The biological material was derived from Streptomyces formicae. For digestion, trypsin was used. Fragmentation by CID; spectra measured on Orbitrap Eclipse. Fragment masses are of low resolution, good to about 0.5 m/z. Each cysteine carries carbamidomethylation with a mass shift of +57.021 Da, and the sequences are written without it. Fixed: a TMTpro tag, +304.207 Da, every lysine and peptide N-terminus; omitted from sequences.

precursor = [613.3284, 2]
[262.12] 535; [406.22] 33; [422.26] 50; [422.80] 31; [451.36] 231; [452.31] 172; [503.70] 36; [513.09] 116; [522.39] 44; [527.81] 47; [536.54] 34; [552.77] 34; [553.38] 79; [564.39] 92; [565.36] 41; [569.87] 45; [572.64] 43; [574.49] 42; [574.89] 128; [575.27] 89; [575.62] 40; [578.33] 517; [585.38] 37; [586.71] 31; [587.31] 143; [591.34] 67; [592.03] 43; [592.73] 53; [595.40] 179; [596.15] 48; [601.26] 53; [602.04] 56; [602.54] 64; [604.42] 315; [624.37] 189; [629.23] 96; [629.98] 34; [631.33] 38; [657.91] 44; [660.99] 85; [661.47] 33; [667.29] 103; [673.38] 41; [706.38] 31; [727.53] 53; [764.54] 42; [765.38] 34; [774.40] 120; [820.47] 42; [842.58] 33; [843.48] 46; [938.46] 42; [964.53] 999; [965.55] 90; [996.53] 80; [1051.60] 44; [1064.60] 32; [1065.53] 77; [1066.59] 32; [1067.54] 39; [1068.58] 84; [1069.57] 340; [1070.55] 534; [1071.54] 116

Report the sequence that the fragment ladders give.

The precursor has m/z 613.3284 and charge 2+, which gives a neutral mass of 1224.642 Da.

y series, reading in from the C-terminus, initial value water plus a proton (19.018):
y2 262.12: +243.10 = a gap consistent with D + Q, or E + N, or G + W, or R + S
y ion 673.38: +411.26 = a stretch that the mass alone does not identify
y ion 774.40: +101.02 = T
Delta mass, final y ion to intact peptide (MH+): 451.25 = F with the terminal +304.21

b series from the N-terminal end, starting value H+ (1.007):
b1 452.31: +451.30 = F with the terminal +304.21
b2 553.38: +101.07 = T
b3 624.37: +70.99 = A
b ion 964.53: +340.16 = a stretch that the mass alone does not identify
b ion 1051.60: +87.07 = S
Delta (MH+ - H2O - last b): 156.04 = R

Result: FTA[340.16]SR, incomplete where a mass is shown.

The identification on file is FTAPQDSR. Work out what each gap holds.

The gap of 340.16 is PQD, calculated 340.138.
Its calculated mass is 1224.642 Da, and the precursor gives 1224.642.

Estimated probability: 95%
Assigned peaks:
mz,ion
964.53,b6
262.12,y2
604.42,precursor-18^2
624.37,b3
452.31,b1
774.40,y7
965.55,b6 13C
553.38,b2
1051.60,b7
673.38,y6
585.38,y5-17